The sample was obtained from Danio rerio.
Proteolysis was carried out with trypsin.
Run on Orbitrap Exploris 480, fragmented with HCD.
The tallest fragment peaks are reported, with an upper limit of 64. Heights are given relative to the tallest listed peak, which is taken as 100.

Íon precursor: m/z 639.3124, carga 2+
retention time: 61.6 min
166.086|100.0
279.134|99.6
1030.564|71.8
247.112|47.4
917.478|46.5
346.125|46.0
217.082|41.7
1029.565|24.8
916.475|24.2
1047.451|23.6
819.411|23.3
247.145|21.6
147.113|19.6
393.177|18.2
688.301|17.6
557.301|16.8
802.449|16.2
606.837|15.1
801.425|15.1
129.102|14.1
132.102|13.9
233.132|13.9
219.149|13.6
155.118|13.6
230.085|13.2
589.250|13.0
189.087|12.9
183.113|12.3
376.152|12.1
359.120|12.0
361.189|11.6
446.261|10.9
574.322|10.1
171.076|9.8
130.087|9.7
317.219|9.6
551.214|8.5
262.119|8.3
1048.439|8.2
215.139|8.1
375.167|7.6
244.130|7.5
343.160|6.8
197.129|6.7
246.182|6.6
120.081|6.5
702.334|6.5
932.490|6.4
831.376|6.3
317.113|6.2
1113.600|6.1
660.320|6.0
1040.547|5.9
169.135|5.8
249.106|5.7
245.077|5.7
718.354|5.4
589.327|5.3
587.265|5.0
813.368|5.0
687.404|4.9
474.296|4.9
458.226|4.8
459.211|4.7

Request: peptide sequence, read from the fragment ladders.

The 2+ precursor at m/z 639.3124 corresponds to a neutral mass of 1276.610 Da.

y fragments, read from the C-terminus, starting with one water and one proton (19.018):
y1 132.102: +113.084 = L/I
y? 474.296: +342.194 = a gap that could be R + W
y? 589.327: +115.031 = D
y? 718.354: +129.027 = E
y? 819.411: +101.057 = T
y? 932.490: +113.079 = L/I
Last y ion to whole peptide (MH+): 345.13 = an open gap

b ions, from the N-terminus, starting at a proton (1.007):
b2 217.082: +216.075 = a gap that could be D + T, or E + S
b3 346.125: +129.043 = E
b4 459.211: +113.086 = L/I
b? 1047.451: +588.240 = an open gap
Step from the final b ion to the whole peptide (MH+ - H2O): 212.16 = a gap that could be L/I + V

Given the precursor mass, the b ion at 1047.451 and the y ion at 474.296 break bonds that are 243.12 apart: a gap that could be D + K, or R + S
Given the precursor mass, the b ion at 1047.451 and the y ion at 132.102 break bonds that are 99.07 apart: V

From these steps alone: <gap 216.075>ELTED<gap 243.12>VL. Leu and Ile weigh the same, so both are written L.

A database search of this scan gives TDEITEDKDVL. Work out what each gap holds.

216.075: TD, 216.075 by calculation
243.12: KD, 243.122 by calculation
Its calculated mass is 1276.603 Da, and the precursor gives 1276.610.

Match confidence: near certain
Marked peaks:
132.102 → y1
474.296 → y4
589.327 → y5
718.354 → y6
819.411 → y7
932.490 → y8
217.082 → b2
346.125 → b3
459.211 → b4
1047.451 → b9
189.087 → a2